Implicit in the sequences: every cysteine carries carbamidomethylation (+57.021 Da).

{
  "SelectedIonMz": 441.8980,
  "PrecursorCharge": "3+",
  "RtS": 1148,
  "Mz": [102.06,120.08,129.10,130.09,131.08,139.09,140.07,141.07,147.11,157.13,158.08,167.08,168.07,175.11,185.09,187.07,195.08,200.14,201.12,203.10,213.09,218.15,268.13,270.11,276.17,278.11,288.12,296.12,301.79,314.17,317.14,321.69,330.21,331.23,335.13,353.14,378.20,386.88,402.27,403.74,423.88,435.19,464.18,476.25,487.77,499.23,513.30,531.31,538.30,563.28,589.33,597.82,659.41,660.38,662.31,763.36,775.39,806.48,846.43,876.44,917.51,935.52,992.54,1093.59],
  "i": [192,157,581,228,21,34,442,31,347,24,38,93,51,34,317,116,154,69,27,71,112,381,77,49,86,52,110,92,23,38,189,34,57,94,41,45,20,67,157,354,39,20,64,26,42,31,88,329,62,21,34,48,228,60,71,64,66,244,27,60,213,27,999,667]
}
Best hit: ETTGEFKEAIAK
Assignment confidence: almost certain
Mods: none | Precursor error: +0.3 ppm | Intensity explained: 72% | Bond coverage: 11 of 11 | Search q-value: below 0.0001 | Taxon: Sordaria macrospora | Neutral mass: 1322.672 Da | Cleavage: one end was not made by the enzyme
Annotated peaks:
a1: 102.06
Imm-F: 120.08
y1-H2O: 129.10
y1-NH3: 130.09
y1: 147.11
int(GE): 187.07
y2-H2O: 200.14
y2-NH3: 201.12
a2: 203.10
b2-H2O: 213.09
y2: 218.15
int(TGE-H2O): 270.11
int(FK): 276.17
int(TGE): 288.12
int(EAI): 314.17
y6-NH3(2+): 321.69
y6(2+): 330.21
y3: 331.23
y4: 402.27
y7(2+): 403.74
int(TGEF): 435.19
int(FKEA): 476.25
y9-H2O(2+): 487.77
y5-H2O: 513.30
y5: 531.31
y10-H2O(2+): 538.30
y11(2+): 597.82
y6: 659.41
y7: 806.48
y8-H2O: 917.51
y8: 935.52
y9: 992.54
y10: 1093.59

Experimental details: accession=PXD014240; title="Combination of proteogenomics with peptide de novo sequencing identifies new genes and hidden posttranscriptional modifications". Source species: Sordaria macrospora. Conditions of this sample: strain: R19027 (wild type); genotype: wild type; genome: PRJNA391581; material: mycelium; time: 7 days; medium: BMM liquid medium; method: trypsin digestion, pH 8. Digestion: trypsin.